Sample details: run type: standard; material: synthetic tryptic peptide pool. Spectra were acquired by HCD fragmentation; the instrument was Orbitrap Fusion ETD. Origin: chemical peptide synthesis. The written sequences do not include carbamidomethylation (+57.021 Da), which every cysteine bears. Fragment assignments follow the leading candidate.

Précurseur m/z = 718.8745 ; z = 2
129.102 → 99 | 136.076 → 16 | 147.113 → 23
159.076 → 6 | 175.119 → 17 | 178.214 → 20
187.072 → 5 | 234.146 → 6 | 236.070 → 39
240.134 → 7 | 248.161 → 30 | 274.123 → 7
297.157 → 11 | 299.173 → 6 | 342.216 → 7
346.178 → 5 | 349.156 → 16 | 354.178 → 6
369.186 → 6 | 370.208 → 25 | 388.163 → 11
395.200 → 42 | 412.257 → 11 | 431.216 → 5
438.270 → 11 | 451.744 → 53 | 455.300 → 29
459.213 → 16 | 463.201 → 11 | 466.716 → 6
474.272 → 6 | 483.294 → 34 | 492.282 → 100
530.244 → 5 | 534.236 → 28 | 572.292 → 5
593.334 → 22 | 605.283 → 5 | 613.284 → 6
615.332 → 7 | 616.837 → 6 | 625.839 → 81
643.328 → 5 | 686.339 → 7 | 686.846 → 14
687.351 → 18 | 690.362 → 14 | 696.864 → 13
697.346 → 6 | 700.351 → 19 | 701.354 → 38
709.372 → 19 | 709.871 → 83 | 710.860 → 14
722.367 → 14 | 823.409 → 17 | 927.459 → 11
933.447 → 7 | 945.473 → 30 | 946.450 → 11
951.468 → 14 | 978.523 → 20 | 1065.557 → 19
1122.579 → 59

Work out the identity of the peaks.
y1 +K 147.113
y2 +T 248.161
y4 +PF 492.282
y5 +T 593.334
y9 978.523
y10 +S 1065.557
y11 +G 1122.579
y12^2+ +K 625.839
y13^2+ +E 690.362
b2 +GE 187.072
b10 945.473
y1-H2O 129.102
y4-H2O 474.272
y12-H2O^2+ 616.837
b3-H2O 297.157
b4-H2O 354.178
b10-H2O 927.459
a2 159.076
prec-H2O^2+ 709.871
internal TPF 346.178

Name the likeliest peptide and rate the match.
GEKGSGNTLTPFTK - 99%

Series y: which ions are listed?
y1, y2, y4, y5, y9, y10, y11, y12 and y13.

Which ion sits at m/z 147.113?
The ion at m/z 147.113 is y1, corresponding to the last residue (K), charge 1+.